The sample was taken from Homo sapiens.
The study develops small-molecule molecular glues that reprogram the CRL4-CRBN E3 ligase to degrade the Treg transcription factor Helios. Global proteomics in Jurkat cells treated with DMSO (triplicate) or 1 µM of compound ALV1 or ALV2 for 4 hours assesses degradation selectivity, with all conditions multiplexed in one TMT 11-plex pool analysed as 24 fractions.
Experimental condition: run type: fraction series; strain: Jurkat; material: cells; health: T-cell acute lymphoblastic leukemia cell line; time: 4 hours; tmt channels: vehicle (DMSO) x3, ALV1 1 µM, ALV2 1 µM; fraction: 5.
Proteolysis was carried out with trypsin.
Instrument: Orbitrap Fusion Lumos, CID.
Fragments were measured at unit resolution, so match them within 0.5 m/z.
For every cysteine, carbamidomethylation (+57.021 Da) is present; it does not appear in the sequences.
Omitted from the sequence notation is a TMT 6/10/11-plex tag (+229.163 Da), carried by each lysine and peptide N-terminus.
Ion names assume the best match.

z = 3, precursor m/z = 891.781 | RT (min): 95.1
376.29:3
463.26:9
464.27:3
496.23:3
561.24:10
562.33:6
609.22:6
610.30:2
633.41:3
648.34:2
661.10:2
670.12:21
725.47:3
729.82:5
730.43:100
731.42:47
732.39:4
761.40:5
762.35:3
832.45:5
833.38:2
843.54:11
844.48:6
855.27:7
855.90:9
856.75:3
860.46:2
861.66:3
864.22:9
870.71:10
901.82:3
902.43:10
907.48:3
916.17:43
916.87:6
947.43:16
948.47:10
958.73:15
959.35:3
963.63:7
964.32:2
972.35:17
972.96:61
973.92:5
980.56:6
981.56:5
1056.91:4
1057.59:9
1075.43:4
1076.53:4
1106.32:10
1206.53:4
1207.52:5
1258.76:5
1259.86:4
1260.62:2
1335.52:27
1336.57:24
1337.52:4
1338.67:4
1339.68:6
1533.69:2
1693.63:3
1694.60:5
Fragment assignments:
y1: 376.29
y2: 463.26
y4: 633.41
y5: 730.43
y6: 843.54
y7: 980.56
y10: 1338.67
y10^2: 670.12
y13^2: 864.22
b3: 561.24
b4: 648.34
b5: 761.40
b6: 832.45
b7: 947.43
b8: 1075.43
b9: 1206.53
b10: 1335.52
b12: 1533.69
b13: 1693.63
b14^2: 916.17
b15^2: 972.35
b18^2: 1106.32
y11-H2O^2: 725.47
y2+i: 464.27
y5+i: 731.42
b5+i: 762.35
b6+i: 833.38
y6+i: 844.48
b7+i: 948.47
y7+i: 981.56
b10+i: 1336.57
Ranking:
1. SEDSIADQMEPTCHLPAVSK	very strong
Modifications: only the fixed ones | Bond coverage: 15 of 19 | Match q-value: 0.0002 | Species: Homo sapiens | Order not shown by the fragments: S1-D3, P11-T12, A17-V18